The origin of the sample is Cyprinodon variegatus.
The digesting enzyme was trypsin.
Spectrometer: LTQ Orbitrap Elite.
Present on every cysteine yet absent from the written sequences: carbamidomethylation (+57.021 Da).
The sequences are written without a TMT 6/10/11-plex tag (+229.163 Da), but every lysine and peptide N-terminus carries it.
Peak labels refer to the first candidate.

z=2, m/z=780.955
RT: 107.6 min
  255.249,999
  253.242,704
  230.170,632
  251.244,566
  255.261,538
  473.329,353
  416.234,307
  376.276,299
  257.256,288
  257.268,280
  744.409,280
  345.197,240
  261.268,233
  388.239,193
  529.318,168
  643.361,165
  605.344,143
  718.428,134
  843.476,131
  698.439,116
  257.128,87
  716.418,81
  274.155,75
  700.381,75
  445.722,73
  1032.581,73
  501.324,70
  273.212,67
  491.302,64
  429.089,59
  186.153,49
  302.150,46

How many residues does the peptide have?
The peptide has 10 residues.

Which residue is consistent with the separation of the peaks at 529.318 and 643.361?
Spacing 114.043 -> asparagine (N), residue mass 114.043.

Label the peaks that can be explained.
230.170 is tag ion, 345.197 is b1+, 376.276 is y1+, 388.239 is a2+, 416.234 is b2+, 491.302 is y2+, 501.324 is a3+, 529.318 is b3+, 605.344 is y3+, 643.361 is b4+, 716.418 is a5+, 718.428 is y4+, 744.409 is b5+, 843.476 is b6+, 1032.581 is y7+

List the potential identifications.
DAINTVINDK
ID confidence: near certain

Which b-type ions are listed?
b1, b2, b3, b4, b5 and b6.

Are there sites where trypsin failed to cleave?
The peptide contains none.

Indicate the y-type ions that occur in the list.
y1, y2, y3, y4 and y7.